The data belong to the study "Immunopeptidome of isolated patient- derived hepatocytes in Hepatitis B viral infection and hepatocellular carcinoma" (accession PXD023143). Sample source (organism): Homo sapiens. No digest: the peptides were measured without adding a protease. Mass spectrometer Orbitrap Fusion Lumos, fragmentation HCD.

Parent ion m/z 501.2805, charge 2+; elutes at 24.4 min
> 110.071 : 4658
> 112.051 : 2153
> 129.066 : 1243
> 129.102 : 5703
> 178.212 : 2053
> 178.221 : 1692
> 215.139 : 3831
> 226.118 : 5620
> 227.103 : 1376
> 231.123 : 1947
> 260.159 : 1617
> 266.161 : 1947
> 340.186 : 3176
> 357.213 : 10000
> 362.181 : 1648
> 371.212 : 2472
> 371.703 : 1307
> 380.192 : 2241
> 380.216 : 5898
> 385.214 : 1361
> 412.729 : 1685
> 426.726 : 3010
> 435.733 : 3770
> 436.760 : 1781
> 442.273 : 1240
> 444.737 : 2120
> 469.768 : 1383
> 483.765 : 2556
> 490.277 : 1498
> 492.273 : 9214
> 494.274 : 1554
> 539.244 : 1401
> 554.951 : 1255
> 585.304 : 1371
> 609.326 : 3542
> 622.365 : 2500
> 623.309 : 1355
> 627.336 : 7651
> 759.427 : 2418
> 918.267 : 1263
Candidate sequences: {"ELHKHPQL": "99%"}
PTMs: none
Formula: C45H72N14O12
Theoretical neutral mass: 1000.5454 Da
Precursor error: +1.0 ppm
Matched intensity: 66%
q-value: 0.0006
Protein: Protein mono-ADP-ribosyltransferase PARP8 (PARP8, Q8N3A8)
Residues the ladder does not order: none
Annotated peaks:
> 110.071 : 4658 (imm(H))
> 112.051 : 2153 (unassigned)
> 129.066 : 1243 (unassigned)
> 129.102 : 5703 (unassigned)
> 178.212 : 2053 (unassigned)
> 178.221 : 1692 (unassigned)
> 215.139 : 3831 (a_2)
> 226.118 : 5620 (int(PQ))
> 227.103 : 1376 (unassigned)
> 231.123 : 1947 (unassigned)
> 260.159 : 1617 (y_2)
> 266.161 : 1947 (int(HK))
> 340.186 : 3176 (y_3-NH3)
> 357.213 : 10000 (y_3)
> 362.181 : 1648 (b_3-H2O)
> 371.212 : 2472 (unassigned)
> 371.703 : 1307 (b_6^2)
> 380.192 : 2241 (b_3)
> 380.216 : 5898 (y_6^2)
> 385.214 : 1361 (unassigned)
> 412.729 : 1685 (unassigned)
> 426.726 : 3010 (b_7-H2O^2)
> 435.733 : 3770 (b_7^2)
> 436.760 : 1781 (y_7^2)
> 442.273 : 1240 (unassigned)
> 444.737 : 2120 (unassigned)
> 469.768 : 1383 (unassigned)
> 483.765 : 2556 (unassigned)
> 490.277 : 1498 (b_4-H2O)
> 492.273 : 9214 (precursor-H2O^2)
> 494.274 : 1554 (y_4)
> 539.244 : 1401 (unassigned)
> 554.951 : 1255 (unassigned)
> 585.304 : 1371 (unassigned)
> 609.326 : 3542 (unassigned)
> 622.365 : 2500 (y_5)
> 623.309 : 1355 (unassigned)
> 627.336 : 7651 (b_5-H2O)
> 759.427 : 2418 (y_6)
> 918.267 : 1263 (unassigned)